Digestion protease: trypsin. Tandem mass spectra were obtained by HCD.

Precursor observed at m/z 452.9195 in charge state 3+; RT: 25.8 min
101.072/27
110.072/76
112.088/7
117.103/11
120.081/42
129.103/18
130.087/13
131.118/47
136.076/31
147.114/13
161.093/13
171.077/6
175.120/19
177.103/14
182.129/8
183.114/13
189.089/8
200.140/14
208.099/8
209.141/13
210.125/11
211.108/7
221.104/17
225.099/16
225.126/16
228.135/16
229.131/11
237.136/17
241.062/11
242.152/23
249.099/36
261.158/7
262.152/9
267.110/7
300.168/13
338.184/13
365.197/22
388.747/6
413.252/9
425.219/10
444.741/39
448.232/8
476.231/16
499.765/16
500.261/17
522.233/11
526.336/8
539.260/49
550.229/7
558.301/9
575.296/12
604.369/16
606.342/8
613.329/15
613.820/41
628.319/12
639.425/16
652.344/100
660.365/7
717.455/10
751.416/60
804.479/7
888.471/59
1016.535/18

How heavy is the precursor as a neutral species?
Applying (m/z − 1.00728) × 3 yields 1355.737 Da.

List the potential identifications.
* LQVQHVINYSR: confident, 99%

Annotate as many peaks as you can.
* 175.120 = y1
* 262.152 = y2
* 425.219 = y3
* 539.260 = y4
* 652.344 = y5
* 751.416 = y6
* 888.471 = y7
* 444.741 = y7++
* 1016.535 = y8
* 558.301 = y9++
* 242.152 = b2
* 606.342 = b5
* 522.233 = y4-NH3
* 499.765 = y8-H2O++
* 500.261 = y8-NH3++
* 613.329 = y10-H2O++
* 613.820 = y10-NH3++
* 225.126 = b2-NH3
* 200.140 = internal QV-CO
* 209.141 = internal HV-CO
* 228.135 = internal QV
* 237.136 = internal HV
* 365.197 = internal VQH
* 101.072 = Imm-Q
* 110.072 = Imm-H
* 112.088 = Imm-R-NH3
* 136.076 = Imm-Y